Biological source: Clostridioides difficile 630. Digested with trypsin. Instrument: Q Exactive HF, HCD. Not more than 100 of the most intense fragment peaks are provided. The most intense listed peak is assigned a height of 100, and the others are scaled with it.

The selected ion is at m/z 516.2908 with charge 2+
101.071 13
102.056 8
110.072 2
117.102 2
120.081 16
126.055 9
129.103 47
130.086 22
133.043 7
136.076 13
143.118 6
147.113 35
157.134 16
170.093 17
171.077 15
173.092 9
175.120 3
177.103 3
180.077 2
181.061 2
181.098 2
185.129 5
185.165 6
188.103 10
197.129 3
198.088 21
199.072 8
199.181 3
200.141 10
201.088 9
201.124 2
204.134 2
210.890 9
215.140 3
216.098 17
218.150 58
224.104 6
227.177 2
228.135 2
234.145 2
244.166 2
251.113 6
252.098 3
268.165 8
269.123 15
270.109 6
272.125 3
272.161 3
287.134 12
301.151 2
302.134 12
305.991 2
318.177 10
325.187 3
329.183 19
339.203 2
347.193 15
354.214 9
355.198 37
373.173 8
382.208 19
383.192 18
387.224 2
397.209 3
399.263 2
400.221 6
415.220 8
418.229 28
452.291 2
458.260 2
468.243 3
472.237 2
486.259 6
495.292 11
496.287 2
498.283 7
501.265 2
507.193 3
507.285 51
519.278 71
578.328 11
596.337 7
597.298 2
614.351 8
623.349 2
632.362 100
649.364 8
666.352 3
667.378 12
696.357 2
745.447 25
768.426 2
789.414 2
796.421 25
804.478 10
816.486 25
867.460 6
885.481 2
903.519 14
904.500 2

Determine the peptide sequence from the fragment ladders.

The precursor, m/z 516.2908 with charge state 2+, has neutral mass 1030.567 Da.

y ions read from the C-terminal end; the starting point is water plus a proton (19.018):
y1 147.113: +128.095 = K
y2 218.150: +71.037 = A
y3 347.193: +129.043 = E
y4 418.229: +71.036 = A
y5 519.278: +101.049 = T
y6 632.362: +113.084 = L/I
y7 745.447: +113.085 = L/I
y8 816.486: +71.039 = A
y9 903.519: +87.033 = S
Step from the final y ion to the whole peptide (MH+): 128.06 = Q

b ladder from the N-terminus, baseline proton = 1.007:
b2 216.098: +215.091 = a gap (could be N + T, or Q + S, in either order)
b3 287.134: +71.036 = A
b4 400.221: +113.087 = L/I
b6 614.351: +214.130 = a gap (could be L/I + T, in either order)

The assignment is QSAILTAEAK, and calculation gives its mass as 1030.566 Da. Caveat: nothing in these steps tells L from I.

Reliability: 99%
Peak labels: a1 (101.071), immonium E (102.056), y1-H2O (129.103), y1-NH3 (130.086), y1 (147.113), internal AI-CO (157.134), internal TA (173.092), internal AI (185.129), a2 (188.103), internal LT-H2O (197.129), b2-H2O (198.088), b2-NH3 (199.072), internal IL-CO (199.181), y2-H2O (200.141), internal AE (201.088), y2-NH3 (201.124), internal LT (215.140), b2 (216.098), y2 (218.150), internal IL (227.177), b3-H2O (269.123), b3-NH3 (270.109), internal AEA (272.125), internal SAI (272.161), b3 (287.134), internal TAE (302.134), y3-H2O (329.183), y3 (347.193), internal TAEA (373.173), b4-H2O (382.208), b4-NH3 (383.192), internal AILT (399.263), b4 (400.221), internal LTAE (415.220), y4 (418.229), b5-H2O (495.292), y5-H2O (501.265), precursor-H2O++ (507.285), y5 (519.278), b6-H2O (596.337), b6 (614.351), y6 (632.362), b7-H2O (667.378), y7 (745.447), b8-H2O (796.421), y8 (816.486), b9-H2O (867.460), y9 (903.519)